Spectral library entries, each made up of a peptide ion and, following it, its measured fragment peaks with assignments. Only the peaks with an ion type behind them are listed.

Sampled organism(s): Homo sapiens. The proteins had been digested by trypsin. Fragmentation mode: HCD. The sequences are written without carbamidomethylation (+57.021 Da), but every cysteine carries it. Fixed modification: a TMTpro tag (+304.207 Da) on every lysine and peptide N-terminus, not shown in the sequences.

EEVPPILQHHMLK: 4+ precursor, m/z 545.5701
110.071=35 = imm(H)
183.149=12 = PI-CO internal
195.113=2 = PP internal
211.144=9 = PI internal
269.106=4 = HM internal
275.125=4 = HH internal
305.215=6 = intact tag
308.196=4 = PPI internal
324.228=4 = PIL internal
379.208=3 = LQH internal
406.263=3 = a1
416.756=8 = y4++
421.280=3 = PPIL internal
434.258=26 = b1
451.321=21 = y1
452.284=4 = PILQ internal
474.285=4 = y9+++
485.285=8 = y5++
506.636=6 = y10+++
535.305=16 = a2
540.802=3 = y6-NH3++
549.343=4 = PPILQ internal
563.300=100 = b2
564.404=26 = y2
589.344=7 = PILQH internal
605.856=12 = y7++
634.373=18 = a3
662.366=53 = b3
686.395=12 = PPILQH internal
695.444=27 = y3
702.415=2 = y9-NH3++
710.924=24 = y9++
726.403=6 = PILQHH internal
759.450=10 = y10++
832.503=19 = y4
969.562=7 = b6
Est. probability: 99%

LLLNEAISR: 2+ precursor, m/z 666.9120
112.087=13 = imm(R-NH3)
158.092=21 = y1-NH3
175.119=100 = y1
245.124=27 = y2-NH3
262.151=18 = y2
305.216=24 = intact tag
315.129=20 = NEA internal
341.218=8 = LLN internal
357.176=8 = LNE internal
390.305=22 = a1
418.299=57 = b1
428.214=7 = LNEA internal
446.272=72 = y4
470.261=7 = LLNE internal
531.382=47 = b2
575.314=12 = y5
644.468=42 = b3
657.906=15 = prec-H2O++
672.332=14 = y6-NH3
689.357=14 = y6
758.508=36 = b4
802.441=27 = y7
887.554=33 = b5
915.524=47 = y8
958.589=34 = b6
1071.670=8 = b7
Est. probability: 99%

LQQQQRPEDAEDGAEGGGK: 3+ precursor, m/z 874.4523
305.215=34 = intact tag
342.129=9 = PED internal
390.304=21 = a1
418.299=46 = b1
451.320=21 = y1
508.341=20 = y2
543.820=24 = b6++
546.357=29 = b2
565.363=23 = y3
622.384=74 = y4
656.867=11 = b8++
674.415=23 = b3
714.380=78 = b9++
751.426=26 = y5
802.473=19 = b4
814.420=13 = b11++
822.462=10 = y6
868.447=8 = prec-H2O+++
868.779=17 = prec-NH3+++
871.933=86 = b12++
879.484=100 = y7
900.445=13 = b13++
930.529=16 = b5
935.962=12 = b14++
994.512=18 = y8
1000.483=21 = b15++
1028.993=8 = b16++
1069.605=23 = b6-NH3
1086.632=14 = b6
1102.526=12 = y18++
1123.553=9 = y9
1194.590=45 = y10
1309.615=8 = y11
1427.753=34 = b9
1535.711=16 = y13
1742.858=27 = b12
Est. probability: 99%

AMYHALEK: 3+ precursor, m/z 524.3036
110.071=100 = imm(H)
136.075=14 = imm(Y)
181.108=2 = HA-CO internal
209.103=4 = HA internal
273.134=1 = YH-CO internal
301.129=1 = YH internal
305.216=6 = intact tag
348.258=2 = a1
376.253=11 = b1
404.212=16 = b4++
439.730=5 = b5++
451.277=1 = y5++
451.321=14 = y1
479.299=2 = a2
507.293=27 = b2
562.352=2 = y2-H2O
580.364=14 = y2
642.361=11 = a3
670.356=53 = b3
693.447=13 = y3
764.484=11 = y4
779.418=1 = a4
807.415=3 = b4
878.454=1 = b5
901.544=1 = y5
Est. probability: 99%